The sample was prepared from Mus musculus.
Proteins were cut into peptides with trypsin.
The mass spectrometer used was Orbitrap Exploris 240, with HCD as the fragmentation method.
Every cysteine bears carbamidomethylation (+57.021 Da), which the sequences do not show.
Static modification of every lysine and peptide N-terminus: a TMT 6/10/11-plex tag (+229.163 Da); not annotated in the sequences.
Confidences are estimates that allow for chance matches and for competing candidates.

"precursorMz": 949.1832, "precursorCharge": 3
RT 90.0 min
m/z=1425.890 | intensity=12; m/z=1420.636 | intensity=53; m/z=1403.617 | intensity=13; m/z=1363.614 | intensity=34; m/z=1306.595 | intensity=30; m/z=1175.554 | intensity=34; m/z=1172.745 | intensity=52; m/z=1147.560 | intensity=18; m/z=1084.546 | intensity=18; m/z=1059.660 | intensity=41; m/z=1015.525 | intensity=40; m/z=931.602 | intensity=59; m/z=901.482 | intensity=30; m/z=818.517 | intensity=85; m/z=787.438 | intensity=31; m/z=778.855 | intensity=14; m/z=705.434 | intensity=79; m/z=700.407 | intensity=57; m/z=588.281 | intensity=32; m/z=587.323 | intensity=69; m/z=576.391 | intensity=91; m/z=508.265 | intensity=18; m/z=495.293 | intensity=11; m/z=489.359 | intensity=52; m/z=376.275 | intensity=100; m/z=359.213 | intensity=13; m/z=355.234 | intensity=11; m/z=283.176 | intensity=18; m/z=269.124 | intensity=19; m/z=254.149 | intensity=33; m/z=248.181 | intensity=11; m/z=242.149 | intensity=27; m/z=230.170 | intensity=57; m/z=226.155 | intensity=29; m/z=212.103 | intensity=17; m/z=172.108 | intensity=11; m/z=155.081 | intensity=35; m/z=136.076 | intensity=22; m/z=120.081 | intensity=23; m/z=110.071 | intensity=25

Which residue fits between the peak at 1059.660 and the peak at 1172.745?
The separation is 113.085, consistent with leucine or isoleucine (L/I) at residue mass 113.084.

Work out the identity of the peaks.
376.275 is y1, 489.359 is y2, 576.391 is y3, 705.434 is y4, 818.517 is y5, 931.602 is y6, 1059.660 is y7, 1172.745 is y8, 1425.890 is y11, 359.213 is b1, 587.323 is b3, 700.407 is b4, 787.438 is b5, 901.482 is b6, 1015.525 is b7, 1175.554 is b8, 1306.595 is b9, 1363.614 is b10, 1420.636 is b11, 1403.617 is b11-NH3, 1147.560 is a8, 155.081 is internal-GP, 212.103 is internal-GGP, 242.149 is internal-LQ, 254.149 is internal-PGV, 269.124 is internal-GGPG, 355.234 is internal-LQL, 495.293 is internal-PGVLQ, 230.170 is tag ion

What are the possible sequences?
ELDLSNNCMGGPGVLQLLESLK (good, 90%)

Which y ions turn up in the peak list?
y1, y2, y3, y4, y5, y6, y7, y8 and y11.

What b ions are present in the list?
b1, b3, b4, b5, b6, b7, b8, b9, b10 and b11.